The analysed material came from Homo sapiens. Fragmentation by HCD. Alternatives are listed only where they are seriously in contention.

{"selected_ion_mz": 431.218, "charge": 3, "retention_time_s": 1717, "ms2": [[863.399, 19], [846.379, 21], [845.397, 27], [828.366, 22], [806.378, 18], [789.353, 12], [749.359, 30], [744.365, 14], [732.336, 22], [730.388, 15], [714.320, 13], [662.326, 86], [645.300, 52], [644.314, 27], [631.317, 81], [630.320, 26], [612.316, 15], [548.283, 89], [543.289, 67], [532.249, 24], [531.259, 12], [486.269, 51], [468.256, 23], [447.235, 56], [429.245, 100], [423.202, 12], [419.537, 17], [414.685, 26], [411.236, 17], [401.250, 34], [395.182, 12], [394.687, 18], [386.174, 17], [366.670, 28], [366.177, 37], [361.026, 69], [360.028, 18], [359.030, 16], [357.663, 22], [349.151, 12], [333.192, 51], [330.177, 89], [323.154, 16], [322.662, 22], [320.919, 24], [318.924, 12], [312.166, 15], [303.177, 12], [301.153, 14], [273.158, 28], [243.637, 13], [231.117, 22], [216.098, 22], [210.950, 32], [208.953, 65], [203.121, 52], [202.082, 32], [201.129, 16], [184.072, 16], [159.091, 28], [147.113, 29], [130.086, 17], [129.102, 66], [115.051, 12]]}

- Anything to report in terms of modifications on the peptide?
  None to report.

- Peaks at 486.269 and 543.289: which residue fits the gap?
  Between the peaks lies a gap of 57.020, matching glycine (G), for which the residue mass is 57.021.

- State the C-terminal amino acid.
  Lysine (K).

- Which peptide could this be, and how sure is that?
  1) KSGGVGGSNTNWK	very high, 99%

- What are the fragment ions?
  115.051 internal GG, 129.102 y1-H2O, 130.086 y1-NH3, 147.113 y1, 159.091 imm(W), 184.072 internal SN-H2O, 202.082 internal SN, 216.098 internal NT, 243.637 b6++, 273.158 b3, 301.153 internal SGGV, 312.166 b4-H2O, 322.662 y5-H2O++, 323.154 y5-NH3++, 330.177 b4, 333.192 y2, 366.177 y6-H2O++, 366.670 y6-NH3++, 394.687 y7-H2O++, 395.182 y7-NH3++, 401.250 a5, 411.236 b5-H2O, 429.245 b5, 447.235 y3, 468.256 b6-H2O, 486.269 b6, 531.259 y4-NH3, 543.289 b7, 548.283 y4, 612.316 b8-H2O, 630.320 b8, 644.314 y5-H2O, 645.300 y5-NH3, 662.326 y5, 732.336 y6-NH3, 744.365 b9, 749.359 y6, 789.353 y7-NH3, 806.378 y7, 846.379 y8-NH3, 863.399 y8

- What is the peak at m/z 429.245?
  Assignment for m/z 429.245: b5, i.e. the first 5 residues (KSGGV), charge 1+.

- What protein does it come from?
  Replication protein A 70 kDa DNA-binding subunit (RPA1, P27694), residues 431 to 443.

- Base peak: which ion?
  m/z 429.245 = b5; the first 5 residues (KSGGV), charge 1+.

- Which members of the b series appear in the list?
  b3, b4, b5, b6, b7, b8 and b9.